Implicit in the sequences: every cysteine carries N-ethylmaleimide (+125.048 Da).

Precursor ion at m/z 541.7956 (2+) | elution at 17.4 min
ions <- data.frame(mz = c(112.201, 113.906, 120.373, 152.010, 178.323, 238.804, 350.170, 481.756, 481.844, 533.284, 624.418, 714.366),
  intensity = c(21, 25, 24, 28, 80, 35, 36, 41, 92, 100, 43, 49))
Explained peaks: [(533.28, "p-NH3^2"), (714.37, "b7")]
Call: PFRGNAAPPR
Assignment confidence: low, 60%
Close rivals: none found
Observed mass: 1081.577 Da

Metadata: Organisms in this study: Yarrowia lipolytica and Rhodotorula toruloides. The sample: strain: IFO0880; material: cells; method: label-free data-dependent acquisition, Orbitrap Fusion Lumos. The protease here was trypsin. Fragmentation by HCD.